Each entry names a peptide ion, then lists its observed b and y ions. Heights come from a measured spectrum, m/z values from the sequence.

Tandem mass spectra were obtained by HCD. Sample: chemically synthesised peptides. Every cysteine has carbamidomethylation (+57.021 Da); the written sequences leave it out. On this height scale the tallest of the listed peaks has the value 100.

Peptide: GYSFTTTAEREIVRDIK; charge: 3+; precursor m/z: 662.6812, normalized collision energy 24
    {147.113, 7} "y1+"
    {221.092, 26} "b2+"
    {260.197, 39} "y2+"
    {308.124, 16} "b3+"
    {514.814, 1} "y8++"
    {556.240, 3} "b5+"
    {579.336, 3} "y9++"
    {614.854, 4} "y10++"
    {665.378, 9} "y11++"
    {715.902, 22} "y12++"
    {766.426, 49} "y13++"
    {839.960, 34} "y14++"
    {863.923, 57} "b15++"
    {883.476, 100} "y15++"

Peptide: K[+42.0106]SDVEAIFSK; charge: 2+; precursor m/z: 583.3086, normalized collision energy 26
    {147.113, 7} "y1+"
    {234.145, 29} "y2+"
    {258.145, 54} "b2+"
    {373.172, 32} "b3+"
    {381.213, 60} "y3+"
    {472.240, 8} "b4+"
    {494.297, 18} "y4+"
    {565.334, 23} "y5+"
    {601.283, 8} "b5+"
    {672.320, 8} "b6+"
    {694.377, 45} "y6+"
    {785.404, 14} "b7+"
    {793.445, 24} "y7+"
    {908.472, 100} "y8+"
    {995.504, 77} "y9+"

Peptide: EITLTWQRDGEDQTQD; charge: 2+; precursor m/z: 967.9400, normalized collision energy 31
    {243.134, 83} "b2+"
    {262.103, 23} "y2+"
    {344.182, 100} "b3+"
    {363.151, 40} "y3+"
    {457.266, 23} "b4+"
    {558.313, 17} "b5+"
    {1028.552, 31} "b8+"
    {1063.429, 54} "y9+"
    {1191.487, 66} "y10+"
    {1200.601, 11} "b10+"
    {1329.643, 46} "b11+"
    {1377.567, 83} "y11+"
    {1444.670, 69} "b12+"
    {1478.614, 94} "y12+"
    {1572.729, 37} "b13+"
    {1591.698, 29} "y13+"
    {1692.746, 11} "y14+"

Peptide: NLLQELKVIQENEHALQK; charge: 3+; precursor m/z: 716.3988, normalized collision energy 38
    {147.113, 51} "y1+"
    {228.134, 100} "b2+"
    {275.171, 18} "y2+"
    {341.218, 49} "b3+"
    {388.255, 29} "y3+"
    {459.293, 33} "y4+"
    {596.352, 32} "y5+"
    {839.437, 17} "y7+"
    {938.567, 18} "b8+"
    {968.480, 25} "y8+"
    {1096.538, 24} "y9+"
    {1209.622, 36} "y10+"
    {1308.691, 22} "y11+"
    {1436.786, 5} "y12+"

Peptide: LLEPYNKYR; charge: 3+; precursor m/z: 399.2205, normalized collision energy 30
    {175.119, 12} "y1+"
    {227.175, 11} "b2+"
    {290.664, 2} "y4++"
    {338.182, 18} "y2+"
    {372.195, 7} "y5++"
    {420.722, 100} "y6++"
    {466.277, 12} "y3+"
    {485.243, 2} "y7++"
    {541.785, 4} "y8++"
    {580.320, 31} "y4+"
    {743.383, 25} "y5+"
    {840.436, 43} "y6+"

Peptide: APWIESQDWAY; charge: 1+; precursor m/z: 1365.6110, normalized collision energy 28
    {169.097, 6} "b2+"
    {253.118, 1} "y2+"
    {355.176, 50} "b3+"
    {439.198, 4} "y3+"
    {468.261, 40} "b4+"
    {597.303, 68} "b5+"
    {684.335, 19} "b6+"
    {769.315, 5} "y6+"
    {812.394, 31} "b7+"
    {898.358, 6} "y7+"
    {927.421, 100} "b8+"
    {1011.442, 5} "y8+"
    {1113.500, 50} "b9+"
    {1184.537, 48} "b10+"
    {1197.521, 5} "y9+"
    {1294.574, 6} "y10+"

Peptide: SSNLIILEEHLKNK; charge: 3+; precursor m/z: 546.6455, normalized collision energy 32
    {147.113, 18} "y1+"
    {175.071, 21} "b2+"
    {261.156, 24} "y2+"
    {289.114, 23} "b3+"
    {384.722, 3} "y6++"
    {389.251, 13} "y3+"
    {402.198, 20} "b4+"
    {449.243, 10} "y7++"
    {502.335, 12} "y4+"
    {505.785, 47} "y8++"
    {562.327, 100} "y9++"
    {618.869, 70} "y10++"
    {639.394, 5} "y5+"
    {675.411, 26} "y11++"
    {732.433, 21} "y12++"
    {768.436, 18} "y6+"
    {775.949, 10} "y13++"
    {897.479, 34} "y7+"
    {1010.563, 44} "y8+"
    {1123.647, 29} "y9+"
    {1236.731, 3} "y10+"

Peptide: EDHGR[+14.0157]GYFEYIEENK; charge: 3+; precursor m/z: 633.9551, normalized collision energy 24
    {147.113, 15} "y1+"
    {261.156, 77} "y2+"
    {390.198, 13} "y3+"
    {398.198, 13} "y6++"
    {415.183, 13} "b7++"
    {488.717, 44} "b8++"
    {519.241, 45} "y4+"
    {553.239, 100} "b9++"
    {632.325, 65} "y5+"
    {634.770, 83} "b10++"
    {691.312, 47} "b11++"
    {755.833, 49} "b12++"
    {759.865, 65} "y12++"
    {795.388, 84} "y6+"
    {820.355, 64} "b13++"
    {828.394, 41} "y13++"
    {877.376, 15} "b14++"
    {924.431, 43} "y7+"
    {1071.499, 12} "y8+"
    {1105.470, 11} "b9+"

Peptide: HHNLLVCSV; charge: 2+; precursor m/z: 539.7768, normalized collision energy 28
    {118.086, 11} "y1+"
    {205.118, 46} "y2+"
    {251.630, 6} "b4++"
    {275.125, 18} "b2+"
    {308.172, 24} "b5++"
    {357.706, 23} "b6++"
    {365.149, 49} "y3+"
    {389.168, 6} "b3+"
    {437.721, 14} "b7++"
    {464.217, 5} "y4+"
    {481.237, 4} "b8++"
    {502.252, 31} "b4+"
    {615.336, 76} "b5+"
    {714.405, 100} "b6+"
    {874.435, 26} "b7+"
    {961.467, 5} "b8+"

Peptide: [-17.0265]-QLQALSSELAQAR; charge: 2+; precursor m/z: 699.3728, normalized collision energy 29
    {175.119, 5} "y1+"
    {225.123, 4} "b2+"
    {246.156, 11} "y2+"
    {353.182, 100} "b3+"
    {374.215, 13} "y3+"
    {424.219, 99} "b4+"
    {445.252, 18} "y4+"
    {537.303, 21} "b5+"
    {558.336, 14} "y5+"
    {624.335, 11} "b6+"
    {687.378, 10} "y6+"
    {774.410, 30} "y7+"
    {861.442, 95} "y8+"
    {974.527, 21} "y9+"
    {1045.564, 10} "y10+"

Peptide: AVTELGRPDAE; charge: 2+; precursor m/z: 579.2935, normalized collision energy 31
    {148.060, 21} "y1+"
    {171.113, 47} "b2+"
    {219.098, 5} "y2+"
    {272.160, 17} "b3+"
    {379.196, 3} "y7++"
    {401.203, 12} "b4+"
    {431.177, 16} "y4+"
    {470.248, 2} "b9++"
    {494.241, 10} "y9++"
    {514.287, 4} "b5+"
    {571.309, 6} "b6+"
    {587.278, 8} "y5+"
    {644.300, 100} "y6+"
    {727.410, 14} "b7+"
    {757.384, 89} "y7+"
    {886.427, 36} "y8+"
    {939.489, 3} "b9+"
    {987.474, 74} "y9+"
    {1010.527, 3} "b10+"

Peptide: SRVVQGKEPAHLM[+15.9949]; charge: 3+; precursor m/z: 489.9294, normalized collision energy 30
    {166.053, 53} "y1+"
    {244.140, 5} "b2+"
    {279.137, 33} "y2+"
    {292.647, 18} "y5++"
    {343.209, 7} "b3+"
    {416.196, 15} "y3+"
    {442.277, 30} "b4+"
    {442.751, 70} "b8++"
    {449.726, 5} "y8++"
    {487.233, 8} "y4+"
    {526.796, 30} "b10++"
    {570.336, 34} "b5+"
    {584.286, 80} "y5+"
    {595.325, 100} "b11++"
    {627.357, 38} "b6+"
    {651.867, 22} "b12++"
    {713.329, 20} "y6+"
    {755.452, 17} "b7+"
    {898.445, 6} "y8+"